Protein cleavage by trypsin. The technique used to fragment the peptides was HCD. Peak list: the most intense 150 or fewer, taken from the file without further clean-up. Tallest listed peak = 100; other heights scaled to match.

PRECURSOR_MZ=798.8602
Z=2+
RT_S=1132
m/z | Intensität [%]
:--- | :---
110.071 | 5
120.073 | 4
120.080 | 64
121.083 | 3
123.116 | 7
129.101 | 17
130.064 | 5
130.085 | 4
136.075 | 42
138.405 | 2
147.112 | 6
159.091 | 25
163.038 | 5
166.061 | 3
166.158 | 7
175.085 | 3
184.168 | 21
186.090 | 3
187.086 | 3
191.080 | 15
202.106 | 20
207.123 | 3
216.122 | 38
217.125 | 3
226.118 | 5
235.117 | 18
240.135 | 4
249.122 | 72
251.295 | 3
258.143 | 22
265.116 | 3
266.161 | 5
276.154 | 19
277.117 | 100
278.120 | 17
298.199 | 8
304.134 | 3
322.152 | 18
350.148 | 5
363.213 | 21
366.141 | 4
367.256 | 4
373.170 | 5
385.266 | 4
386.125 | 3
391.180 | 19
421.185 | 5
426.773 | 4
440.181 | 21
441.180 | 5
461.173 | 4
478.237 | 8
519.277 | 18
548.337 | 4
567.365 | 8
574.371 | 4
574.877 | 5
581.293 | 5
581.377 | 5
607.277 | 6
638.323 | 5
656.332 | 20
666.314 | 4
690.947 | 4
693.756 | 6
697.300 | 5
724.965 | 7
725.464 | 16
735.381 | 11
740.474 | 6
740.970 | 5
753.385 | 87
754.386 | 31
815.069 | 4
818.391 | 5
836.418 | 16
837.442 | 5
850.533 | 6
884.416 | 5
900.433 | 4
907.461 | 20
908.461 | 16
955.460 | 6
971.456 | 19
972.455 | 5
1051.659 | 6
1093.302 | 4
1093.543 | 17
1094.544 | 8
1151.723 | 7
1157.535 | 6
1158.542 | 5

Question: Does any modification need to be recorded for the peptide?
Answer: Yes, the peptide carries oxidation on M6.

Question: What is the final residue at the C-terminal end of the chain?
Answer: K, lysine.

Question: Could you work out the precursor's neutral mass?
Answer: With 1.00728 as the proton mass, (m/z − 1.00728) × 2 = 1595.706 Da.

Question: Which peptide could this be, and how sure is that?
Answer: FEYWAM[Oxidation]PHKDEK
Reliability: very high

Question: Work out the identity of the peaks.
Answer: y1 at 147.112, y2 at 276.154, y3 at 391.180, y4 at 519.277, y5 at 656.332, y6 at 753.385, y8 at 971.456, y9 at 1157.535, b2 at 277.117, b3 at 440.181, b5 at 697.300, y1-H2O at 129.101, y1-NH3 at 130.085, y2-H2O at 258.143, y3-H2O at 373.170, y5-H2O at 638.323, y6-H2O at 735.381, y7-CH4SO at 836.418, y8-CH4SO at 907.461, y9-CH4SO at 1093.543, a2 at 249.122, int PH-CO at 207.123, int PH at 235.117, int HK at 266.161, int YW-CO at 322.152, int YW at 350.148, int PHK at 363.213, int YWA at 421.185, int PHKD at 478.237, int PHKDE at 607.277, imm H at 110.071, imm F at 120.080, imm Y at 136.075, imm W at 159.091, imm F 13C at 121.083, b2 13C at 278.120, b3 13C at 441.180, y6 13C at 754.386, y8-CH4SO 13C at 908.461, y8 13C at 972.455, y9-CH4SO 13C at 1094.544, y9 13C at 1158.542

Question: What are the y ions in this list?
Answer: y1, y2, y3, y4, y5, y6, y8 and y9.

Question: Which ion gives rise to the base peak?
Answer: Peak m/z 277.117 -> b2: the first 2 residues (FE), charge 1+.